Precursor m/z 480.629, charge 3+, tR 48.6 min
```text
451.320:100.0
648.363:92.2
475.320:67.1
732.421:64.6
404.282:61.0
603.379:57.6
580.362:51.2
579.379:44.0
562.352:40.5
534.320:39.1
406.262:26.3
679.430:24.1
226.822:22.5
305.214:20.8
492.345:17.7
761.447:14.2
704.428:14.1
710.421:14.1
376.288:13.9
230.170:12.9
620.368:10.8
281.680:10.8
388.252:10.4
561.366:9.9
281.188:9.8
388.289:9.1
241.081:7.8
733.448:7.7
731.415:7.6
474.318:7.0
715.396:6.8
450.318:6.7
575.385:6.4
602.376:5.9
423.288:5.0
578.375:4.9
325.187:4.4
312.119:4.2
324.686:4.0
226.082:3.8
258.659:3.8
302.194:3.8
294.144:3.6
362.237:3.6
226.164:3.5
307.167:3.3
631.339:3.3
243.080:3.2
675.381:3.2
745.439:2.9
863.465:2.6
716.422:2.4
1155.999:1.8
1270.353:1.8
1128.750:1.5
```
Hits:
1) (tmtpro)-TQNIVEK(tmtpro) [0.98]
Source protein: Beta sliding clamp (dnaN, Q6MRS0); Residues: 17-23; Species: Bdellovibrio bacteriovorus
Peak labels: y1 at 451.320, y1 2+ at 226.164, y2 at 580.362, y3 at 679.430, b1 at 406.262, b2 at 534.320, b3 at 648.363, b4 at 761.447, y2-H2O at 562.352, y2-H2O 2+ at 281.680, y4-NH3 2+ at 388.252, b3-NH3 at 631.339, a3 at 620.368, a4 at 733.448, whole tag at 305.214
Probably co-isolated: (tmtpro)-VAQEMQK(tmtpro)/3 at m/z 481.28, with b2 at 475.320, y2 at 579.379, b3 at 603.379, y3 at 710.421, b4 at 732.421, b5 at 863.465

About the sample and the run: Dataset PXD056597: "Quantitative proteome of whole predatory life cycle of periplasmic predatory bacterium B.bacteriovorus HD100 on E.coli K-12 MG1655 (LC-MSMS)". The specimen is from Bdellovibrio bacteriovorus HD100. Experimental condition: strain: HD100 and K-12 MG1655; material: cell pellet; genotype: wild type; medium: Ca/HEPES buffer. Digestion: trypsin. The instrument was Orbitrap Fusion Lumos.